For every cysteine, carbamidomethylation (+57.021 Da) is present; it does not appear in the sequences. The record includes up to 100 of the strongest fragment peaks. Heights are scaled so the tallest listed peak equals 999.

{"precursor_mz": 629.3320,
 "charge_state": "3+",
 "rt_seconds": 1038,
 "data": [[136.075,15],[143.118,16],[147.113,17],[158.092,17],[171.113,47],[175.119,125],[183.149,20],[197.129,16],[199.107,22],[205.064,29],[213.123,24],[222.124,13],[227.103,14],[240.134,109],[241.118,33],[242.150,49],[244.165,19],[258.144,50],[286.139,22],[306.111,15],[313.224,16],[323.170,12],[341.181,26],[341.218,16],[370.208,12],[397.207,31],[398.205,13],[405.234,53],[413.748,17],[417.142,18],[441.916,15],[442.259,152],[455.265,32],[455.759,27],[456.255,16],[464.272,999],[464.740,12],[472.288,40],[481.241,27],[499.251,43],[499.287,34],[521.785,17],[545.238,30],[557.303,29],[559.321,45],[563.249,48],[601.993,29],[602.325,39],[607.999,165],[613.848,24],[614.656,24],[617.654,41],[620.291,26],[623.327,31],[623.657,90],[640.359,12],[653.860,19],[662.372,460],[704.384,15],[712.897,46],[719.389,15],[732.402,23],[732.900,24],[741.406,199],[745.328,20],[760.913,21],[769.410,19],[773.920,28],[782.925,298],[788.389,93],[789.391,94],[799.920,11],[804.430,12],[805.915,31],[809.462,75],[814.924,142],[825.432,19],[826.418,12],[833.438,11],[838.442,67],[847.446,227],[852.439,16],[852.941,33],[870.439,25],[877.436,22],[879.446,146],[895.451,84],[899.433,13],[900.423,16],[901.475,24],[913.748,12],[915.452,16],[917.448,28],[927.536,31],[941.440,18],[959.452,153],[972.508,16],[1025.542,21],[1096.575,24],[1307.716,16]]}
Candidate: KEM(ox)GTPLADTPTRPVTR, 99%
Modified residues: oxidation on M3
Chemical formula: C79H136N24O27S
Theoretical neutral mass: 1884.9727 Da
Error: +0.8 ppm
Intensity explained: 76%
From protein: Dihydropyrimidinase-related protein 5 (Dpysl5, Q9EQF6)
Residues: 505-521
Measured neutral mass: 1884.974 Da
Peak labels: y1-NH3 158.092, internal TP-CO 171.113, y1 175.119, internal PV 197.129, internal TP 199.107, internal M(ox)G 205.064, b2-H2O 240.134, b2-NH3 241.118, b2 258.144, internal M(ox)GT 306.111, b3-CH4SO 341.181, internal PLAD 397.207, b4-CH4SO 398.205, y7-NH3 2+ 405.234, y7 2+ 413.748, y4-NH3 455.265, y8-NH3 2+ 455.759, internal TPTR 456.255, y8 2+ 464.272, y4 472.288, b5-CH4SO 499.251, y9 2+ 521.785, b5-H2O 545.238, y10 2+ 557.303, b5 563.249, precursor-CH4SO 3+ 607.999, y11 2+ 613.848, precursor-H2O 3+ 623.327, precursor-NH3 3+ 623.657, y12-NH3 2+ 653.860, y12 2+ 662.372, y13-NH3 2+ 704.384, y13 2+ 712.897, y14-H2O 2+ 732.402, y14-NH3 2+ 732.900, y14 2+ 741.406, y15-CH4SO 2+ 782.925, b15 2+ 805.915, y7-NH3 809.462, y15 2+ 814.924, b8-H2O 826.418, y16-CH4SO 2+ 847.446, y16-H2O 2+ 870.439, y16 2+ 879.446, b9-CH4SO 895.451, y8 927.536, b9-H2O 941.440, b9 959.452, y9-NH3 1025.542, y10-NH3 1096.575

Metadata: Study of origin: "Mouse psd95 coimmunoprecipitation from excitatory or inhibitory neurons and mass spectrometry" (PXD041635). Sample: Mus musculus. GFP nanobody immunoisolation; DTT reduction, IAA alkylation, TCA/acetone precipitation, trypsin/LysC digestion, HLB desalting; 20% of peptides analysed by nano-LC-MS/MS on a Q Exactive Plus with an 85 min gradient. Sample details: genotype: PSD95-GFP knock-in, Cre in vGAT inhibitory neurons; neuron type: inhibitory; extract: GFP nanobody pull-down of PSD95 complexes. Proteolytic enzyme: trypsin. Fragmentation method: HCD.